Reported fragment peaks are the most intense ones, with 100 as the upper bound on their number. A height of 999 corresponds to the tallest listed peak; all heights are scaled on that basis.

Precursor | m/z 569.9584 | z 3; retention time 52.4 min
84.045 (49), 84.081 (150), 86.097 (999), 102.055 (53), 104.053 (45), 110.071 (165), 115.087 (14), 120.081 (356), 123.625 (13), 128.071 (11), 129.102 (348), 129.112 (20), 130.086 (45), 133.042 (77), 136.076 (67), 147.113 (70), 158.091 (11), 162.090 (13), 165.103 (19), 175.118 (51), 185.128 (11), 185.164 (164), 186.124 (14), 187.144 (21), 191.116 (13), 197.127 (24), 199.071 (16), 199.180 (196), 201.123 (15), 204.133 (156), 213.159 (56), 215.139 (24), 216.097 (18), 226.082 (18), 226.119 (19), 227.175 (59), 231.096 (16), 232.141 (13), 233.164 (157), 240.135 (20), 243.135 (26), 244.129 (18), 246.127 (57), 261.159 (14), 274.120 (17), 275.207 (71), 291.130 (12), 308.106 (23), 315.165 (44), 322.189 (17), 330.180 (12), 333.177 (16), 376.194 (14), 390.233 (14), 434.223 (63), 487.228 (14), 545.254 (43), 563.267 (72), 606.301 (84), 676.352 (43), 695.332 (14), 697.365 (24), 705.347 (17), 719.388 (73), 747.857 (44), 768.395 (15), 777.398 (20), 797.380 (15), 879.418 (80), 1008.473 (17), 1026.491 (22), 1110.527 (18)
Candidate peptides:
  LLNEKGEFTIETEGK - 0.99
Molecular formula: C75H122N18O27
Share of listed intensity explained: 63%
Bond coverage: 9 of 14
Precursor neutral mass: 1706.853 Da
Peak identities:
imm. E-H2O 84.045
imm. K-NH3 84.081
imm. L/I 86.097
imm. E 102.055
imm. F 120.081
y1-H2O 129.102
y1-NH3 130.086
y1 147.113
y2-H2O 186.124
internal TI-CO 187.144
internal TI-H2O 197.127
a2 199.180
y2 204.133
internal TI 215.139
b2 227.175
internal ET 231.096
internal IE 243.135
y3-H2O 315.165
y3 333.177
y4 434.223
y5-H2O 545.254
y5 563.267
y6 676.352
y7 777.398
y10 1110.527

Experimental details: The specimen is from Felis catus. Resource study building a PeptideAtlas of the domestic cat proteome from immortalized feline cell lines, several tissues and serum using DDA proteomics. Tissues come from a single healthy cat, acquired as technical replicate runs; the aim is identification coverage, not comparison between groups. Conditions of this sample: material: brain tissue; health: healthy. The digestion used trypsin. These are HCD spectra acquired on Q Exactive HF.